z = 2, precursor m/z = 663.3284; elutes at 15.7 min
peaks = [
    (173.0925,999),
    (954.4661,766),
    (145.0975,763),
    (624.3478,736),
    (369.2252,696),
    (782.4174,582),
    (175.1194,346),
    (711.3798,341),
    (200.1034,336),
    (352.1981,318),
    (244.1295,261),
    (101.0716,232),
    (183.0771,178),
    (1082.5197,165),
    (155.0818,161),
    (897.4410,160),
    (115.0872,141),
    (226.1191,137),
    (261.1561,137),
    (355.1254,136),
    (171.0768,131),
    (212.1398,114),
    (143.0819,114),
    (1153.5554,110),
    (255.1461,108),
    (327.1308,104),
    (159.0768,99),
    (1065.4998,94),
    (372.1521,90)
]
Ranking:
1. TAAQGDASPGTPPR (99%)
PTMs: none
Precursor mass error: +3.8 ppm
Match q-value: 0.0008
Source protein: Tenascin XB (TNXB, A0A9L0S3K2)
Protein positions: 1940-1953
Protein's organism: Equus caballus
Precursor neutral mass: 1324.642 Da
Order taken from the database: T1-A2, P9-T11
Annotation:
y1 175.1194
y3 369.2252
y6 624.3478
y7 711.3798
y8 782.4174
y9 897.4410
y10 954.4661
y11 1082.5197
y12 1153.5554
b2 173.0925
b3 244.1295
y2-NH3 255.1461
y3-NH3 352.1981
y11-NH3 1065.4998
b2-H2O 155.0818
b3-H2O 226.1191
a2 145.0975
internal-AA-CO 115.0872
internal-AA 143.0819
internal-AS 159.0768
internal-AQ 200.1034
internal-AQGD 372.1521
immonium Q 101.0716

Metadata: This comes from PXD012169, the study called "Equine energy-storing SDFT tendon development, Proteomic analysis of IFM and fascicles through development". Source species: Equus caballus. Recorded for this sample: material: superficial digital flexor tendon interfascicular matrix; time: 0 days (not weight-bearing). Digestion: trypsin. For these measurements the instrument was Q Exactive.